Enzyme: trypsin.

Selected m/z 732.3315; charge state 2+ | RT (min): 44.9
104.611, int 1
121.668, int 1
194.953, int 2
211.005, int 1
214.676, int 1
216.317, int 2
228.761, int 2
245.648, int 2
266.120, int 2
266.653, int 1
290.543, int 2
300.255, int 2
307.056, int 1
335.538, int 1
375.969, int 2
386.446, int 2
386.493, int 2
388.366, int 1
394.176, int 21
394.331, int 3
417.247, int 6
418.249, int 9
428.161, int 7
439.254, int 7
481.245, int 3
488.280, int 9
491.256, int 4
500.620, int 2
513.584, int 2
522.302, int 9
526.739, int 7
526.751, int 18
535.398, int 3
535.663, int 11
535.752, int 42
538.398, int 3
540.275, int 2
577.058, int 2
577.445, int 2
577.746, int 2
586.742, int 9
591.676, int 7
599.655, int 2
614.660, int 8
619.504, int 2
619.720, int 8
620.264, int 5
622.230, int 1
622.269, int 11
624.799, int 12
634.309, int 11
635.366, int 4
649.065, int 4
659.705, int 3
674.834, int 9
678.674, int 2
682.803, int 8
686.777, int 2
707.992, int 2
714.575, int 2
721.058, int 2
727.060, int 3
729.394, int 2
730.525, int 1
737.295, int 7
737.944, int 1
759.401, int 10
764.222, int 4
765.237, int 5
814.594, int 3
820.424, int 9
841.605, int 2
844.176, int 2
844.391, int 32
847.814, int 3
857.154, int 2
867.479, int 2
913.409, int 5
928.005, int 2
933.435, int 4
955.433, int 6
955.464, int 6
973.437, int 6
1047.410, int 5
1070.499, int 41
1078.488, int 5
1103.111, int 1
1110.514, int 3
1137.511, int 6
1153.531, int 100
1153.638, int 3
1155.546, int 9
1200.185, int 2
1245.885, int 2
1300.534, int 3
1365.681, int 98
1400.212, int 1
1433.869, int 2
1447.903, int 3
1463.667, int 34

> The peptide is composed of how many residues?
Number of residues: 11.

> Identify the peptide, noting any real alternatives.
VLT(+79.97)PELY(+79.97)AELR
Estimated confidence: 99%

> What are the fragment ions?
394.176 (b3); 417.247 (y3); 428.161 (int LY(+79.97)A); 488.280 (y4); 522.302 (b5-98); 526.739 (y8-18^2+); 535.752 (y8^2+); 620.264 (b5); 635.366 (b6-98); 682.803 (y10^2+); 844.391 (y6); 955.433 (y7-18); 973.437 (y7); 1047.410 (b8); 1070.499 (y8); 1078.488 (b9-98); 1153.531 (y9-98); 1463.667 (precursor)